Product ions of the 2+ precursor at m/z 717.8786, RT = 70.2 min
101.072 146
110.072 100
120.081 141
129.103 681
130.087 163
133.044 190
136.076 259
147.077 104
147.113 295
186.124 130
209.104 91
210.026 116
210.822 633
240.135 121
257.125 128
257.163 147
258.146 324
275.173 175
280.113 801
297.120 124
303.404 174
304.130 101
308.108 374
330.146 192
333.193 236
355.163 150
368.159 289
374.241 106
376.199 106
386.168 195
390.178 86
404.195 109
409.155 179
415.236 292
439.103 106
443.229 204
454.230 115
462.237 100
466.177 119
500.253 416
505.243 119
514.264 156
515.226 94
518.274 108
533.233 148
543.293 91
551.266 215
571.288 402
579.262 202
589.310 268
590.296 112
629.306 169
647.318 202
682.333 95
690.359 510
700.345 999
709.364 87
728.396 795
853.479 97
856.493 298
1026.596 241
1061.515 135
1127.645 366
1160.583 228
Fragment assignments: 147.113 -> y1 +K | 275.173 -> y2 +Q | 374.241 -> y3 +V | 728.396 -> y6 +PEQ | 856.493 -> y7 +K | 1026.596 -> y9 +GL | 1127.645 -> y10 +T | 308.108 -> b2 +C(cam)F | 409.155 -> b3 +T | 466.177 -> b4 +G | 579.262 -> b5 +L | 1061.515 -> b9 | 1160.583 -> b10 +V | 129.103 -> y1-H2O | 130.087 -> y1-NH3 | 257.163 -> y2-H2O | 258.146 -> y2-NH3 | 133.044 -> a1 | 280.113 -> a2 | 551.266 -> a5 | 709.364 -> prec-NH3^2 | 355.163 -> internal PEQ | 454.230 -> internal PEQV | 101.072 -> imm. Q | 120.081 -> imm. F
Leading candidate: C(cam)FTGLKPEQVQK
Estimated confidence: 99%
Mods: carbamidomethylation on C1
Elemental formula: C63H103N17O19S
Monoisotopic mass: 1433.7337 Da
Intensity explained: 46%
Bonds covered: 8 of 11
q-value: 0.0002
Order taken from the database: C1-F2, P7-Q9

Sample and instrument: Sample: Drosophila melanogaster. The proteins were cleaved with trypsin. The data were collected using HCD fragmentation.